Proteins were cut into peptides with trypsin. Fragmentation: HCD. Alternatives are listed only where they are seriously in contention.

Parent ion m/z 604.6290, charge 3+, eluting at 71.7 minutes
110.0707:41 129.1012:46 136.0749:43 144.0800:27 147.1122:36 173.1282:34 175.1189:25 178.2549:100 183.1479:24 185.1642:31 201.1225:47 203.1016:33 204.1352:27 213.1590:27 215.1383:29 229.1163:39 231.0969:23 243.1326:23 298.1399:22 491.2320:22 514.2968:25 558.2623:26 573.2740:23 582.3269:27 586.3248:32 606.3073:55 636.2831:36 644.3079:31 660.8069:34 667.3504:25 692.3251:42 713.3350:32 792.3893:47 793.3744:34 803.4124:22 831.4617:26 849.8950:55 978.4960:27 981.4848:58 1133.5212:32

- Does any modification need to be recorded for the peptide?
  No, there is none to report.

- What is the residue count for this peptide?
  Peptide length = 15 residues.

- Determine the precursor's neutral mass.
  1810.865 Da, the result of (m/z minus 1.00728) times 3.

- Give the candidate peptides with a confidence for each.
    IDSIIHEHEAYWNGK (firm)

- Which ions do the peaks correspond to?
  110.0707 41 imm H
129.1012 46 y1-H2O
136.0749 43 imm Y
144.0800 27 ?
147.1122 36 y1
173.1282 34 ?
175.1189 25 ?
178.2549 100 ?
183.1479 24 ?
185.1642 31 ?
201.1225 47 a2
203.1016 33 ?
204.1352 27 y2
213.1590 27 ?
215.1383 29 ?
229.1163 39 b2
231.0969 23 ?
243.1326 23 ?
298.1399 22 b3-H2O
491.2320 22 ?
514.2968 25 ?
558.2623 26 ?
573.2740 23 b10²⁺
582.3269 27 ?
586.3248 32 ?
606.3073 55 ?
636.2831 36 ?
644.3079 31 ?
660.8069 34 ?
667.3504 25 ?
692.3251 42 y11²⁺
713.3350 32 ?
792.3893 47 y13²⁺
793.3744 34 ?
803.4124 22 ?
831.4617 26 ?
849.8950 55 y14²⁺
978.4960 27 ?
981.4848 58 ?
1133.5212 32 y9

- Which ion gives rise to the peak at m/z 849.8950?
  At m/z 849.8950 the ion is y14²⁺, which denotes the last 14 residues (DSIIHEHEAYWNGK), charge 2+.

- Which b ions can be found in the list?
  b2 and b10.

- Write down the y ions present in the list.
  y1, y2, y9, y11, y13 and y14.

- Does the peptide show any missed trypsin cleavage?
  Zero.